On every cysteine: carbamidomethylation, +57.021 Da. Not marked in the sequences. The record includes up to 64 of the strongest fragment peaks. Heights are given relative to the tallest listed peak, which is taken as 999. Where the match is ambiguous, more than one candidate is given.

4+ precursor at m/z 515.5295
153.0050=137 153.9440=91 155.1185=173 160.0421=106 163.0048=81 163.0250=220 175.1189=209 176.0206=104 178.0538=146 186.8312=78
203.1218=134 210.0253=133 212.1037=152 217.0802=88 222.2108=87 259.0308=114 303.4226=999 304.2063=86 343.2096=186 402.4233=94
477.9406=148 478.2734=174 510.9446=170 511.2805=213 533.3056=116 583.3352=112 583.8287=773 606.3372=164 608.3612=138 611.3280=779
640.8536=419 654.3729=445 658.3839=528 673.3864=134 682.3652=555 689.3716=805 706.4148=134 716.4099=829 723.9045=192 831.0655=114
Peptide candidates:
#1 RPVGSNAPNPLRQTPMPAR	90%
PTMs: none
Elemental formula: C87H147N31O25S
Error: -0.8 ppm
Intensity explained: 43%
Cleavages seen: 6 of 18
Source protein: Uncharacterized protein, isoform C (Dvir\GJ13558, A0A0Q9WIG9)
Order not shown by the fragments: R1-N6, P10-M16, P17-A18
Explained peaks:
y1 +R: 175.1189
y3 +PA: 343.2096
y10 2+: 583.8287
y11 2+ +N: 640.8536
y12 2+ +P: 689.3716
b6: 611.3280
b7 +A: 682.3652
a6: 583.3352
a7: 654.3729
precursor-NH3 4+: 511.2805

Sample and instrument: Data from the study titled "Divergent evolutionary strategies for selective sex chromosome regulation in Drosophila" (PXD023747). The biological source of the sample is Drosophila virilis. The study asks how the dosage compensation complex selects X-chromosome binding sites in Drosophila virilis compared with D. melanogaster. FLAG-tagged virilis MSL2 was affinity-purified and its interacting proteins identified by label-free mass spectrometry against FLAG-only control pull-downs, with 4 biological replicates each. Sample details: treatment: FLAG pull-down of MSL2vir-FLAG; extract: anti-FLAG affinity purification, on-bead tryptic digest. Digest: trypsin. Peptides were fragmented with HCD and the spectra were recorded on Q Exactive HF.